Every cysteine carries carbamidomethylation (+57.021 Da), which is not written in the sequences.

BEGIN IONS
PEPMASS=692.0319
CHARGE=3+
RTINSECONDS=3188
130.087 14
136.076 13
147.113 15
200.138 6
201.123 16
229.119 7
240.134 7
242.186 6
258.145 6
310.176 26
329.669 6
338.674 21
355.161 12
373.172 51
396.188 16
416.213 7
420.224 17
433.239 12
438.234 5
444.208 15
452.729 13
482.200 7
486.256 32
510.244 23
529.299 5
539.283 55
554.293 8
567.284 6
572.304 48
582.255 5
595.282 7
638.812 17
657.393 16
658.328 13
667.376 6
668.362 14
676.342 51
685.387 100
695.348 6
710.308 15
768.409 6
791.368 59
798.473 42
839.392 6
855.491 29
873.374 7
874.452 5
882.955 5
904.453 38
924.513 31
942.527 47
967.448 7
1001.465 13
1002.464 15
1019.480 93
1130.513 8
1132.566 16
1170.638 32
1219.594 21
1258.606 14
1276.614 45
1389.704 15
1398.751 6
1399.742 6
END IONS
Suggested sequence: KASEK[Formyl]LLGSIDIDHTQYK 0.65; [Formyl]-KASEKLLGSIDIDHTQYK 0.20
The fragments leave the site open.
Ions assigned (best match):
* 147.113 = y1
* 310.176 = y2
* 438.234 = y3
* 539.283 = y4
* 676.342 = y5
* 338.674 = y5(2+)
* 791.368 = y6
* 396.188 = y6(2+)
* 904.453 = y7
* 452.729 = y7(2+)
* 1019.480 = y8
* 510.244 = y8(2+)
* 1132.566 = y9
* 1219.594 = y10
* 1276.614 = y11
* 638.812 = y11(2+)
* 1389.704 = y12
* 695.348 = y12(2+)
* 200.138 = b2
* 416.213 = b4
* 572.304 = b5
* 685.387 = b6
* 798.473 = b7
* 855.491 = b8
* 942.527 = b9
* 1170.638 = b11
* 1398.751 = b13
* 768.409 = b14(2+)
* 882.955 = b16(2+)
* 130.087 = y1-NH3
* 420.224 = y3-H2O
* 658.328 = y5-H2O
* 329.669 = y5-H2O(2+)
* 1001.465 = y8-H2O
* 1258.606 = y11-H2O
* 554.293 = b5-H2O
* 667.376 = b6-H2O
* 668.362 = b6-NH3
* 924.513 = b9-H2O
* 874.452 = b16-NH3(2+)
* 657.393 = a6
* 201.123 = internal-SI
* 229.119 = internal-ID
* 240.134 = internal-LGS-H2O
* 258.145 = internal-LGS
* 355.161 = internal-SEK[Formyl]-H2O
* 373.172 = internal-SEK[Formyl]
* 444.208 = internal-ASEK[Formyl]
* 482.200 = internal-DHTQ
* 486.256 = internal-SEK[Formyl]L
* 136.076 = Imm-Y
* 1002.464 = y8-H2O isotope
* 1399.742 = b13 isotope

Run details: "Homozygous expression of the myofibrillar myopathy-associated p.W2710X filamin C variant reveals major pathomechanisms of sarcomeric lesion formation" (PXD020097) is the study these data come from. The sample was taken from Mus musculus. Sample details: material: soleus muscle fiber sarcoplasm, laser-microdissected; extract: tryptic digest. Enzyme used for proteolysis: trypsin. The spectra were recorded on Q Exactive.